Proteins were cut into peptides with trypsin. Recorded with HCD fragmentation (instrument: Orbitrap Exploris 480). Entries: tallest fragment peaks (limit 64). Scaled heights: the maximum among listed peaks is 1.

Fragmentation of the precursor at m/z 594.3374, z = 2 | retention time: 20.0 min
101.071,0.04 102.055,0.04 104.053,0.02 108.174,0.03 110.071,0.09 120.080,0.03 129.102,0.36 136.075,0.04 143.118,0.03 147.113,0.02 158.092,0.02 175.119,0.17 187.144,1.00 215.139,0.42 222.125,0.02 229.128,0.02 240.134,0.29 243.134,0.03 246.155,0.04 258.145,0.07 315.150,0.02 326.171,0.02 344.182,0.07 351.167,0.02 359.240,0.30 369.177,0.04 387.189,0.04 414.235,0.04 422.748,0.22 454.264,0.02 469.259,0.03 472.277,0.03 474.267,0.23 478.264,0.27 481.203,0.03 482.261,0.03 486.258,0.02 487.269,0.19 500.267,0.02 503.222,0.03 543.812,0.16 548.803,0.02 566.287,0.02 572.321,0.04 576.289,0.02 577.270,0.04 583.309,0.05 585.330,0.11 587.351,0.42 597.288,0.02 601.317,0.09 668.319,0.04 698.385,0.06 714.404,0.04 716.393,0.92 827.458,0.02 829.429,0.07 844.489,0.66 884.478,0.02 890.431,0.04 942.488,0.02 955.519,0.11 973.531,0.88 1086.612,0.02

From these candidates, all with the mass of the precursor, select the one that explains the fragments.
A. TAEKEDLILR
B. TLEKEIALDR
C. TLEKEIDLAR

TLEKEIDLAR, listed as C. Ion types: b and y; matched: 3 for A, 15 for B and 18 for C.

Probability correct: 0.99
Fragment ions: 175.119 -> y1; 246.155 -> y2; 359.240 -> y3; 474.267 -> y4; 587.351 -> y5; 716.393 -> y6; 844.489 -> y7; 422.748 -> y7++; 973.531 -> y8; 487.269 -> y8++; 1086.612 -> y9; 543.812 -> y9++; 215.139 -> b2; 344.182 -> b3; 472.277 -> b4; 601.317 -> b5; 714.404 -> b6; 829.429 -> b7; 158.092 -> y1-NH3; 229.128 -> y2-NH3; 698.385 -> y6-H2O; 827.458 -> y7-NH3; 414.235 -> y7-NH3++; 955.519 -> y8-H2O; 478.264 -> y8-H2O++; 326.171 -> b3-H2O; 454.264 -> b4-H2O; 583.309 -> b5-H2O; 187.144 -> a2; 585.330 -> precursor-H2O++; 240.134 -> int EK-H2O; 243.134 -> int LE; 258.145 -> int EK; 369.177 -> int EKE-H2O; 387.189 -> int EKE; 486.258 -> int KEID; 102.055 -> imm(E)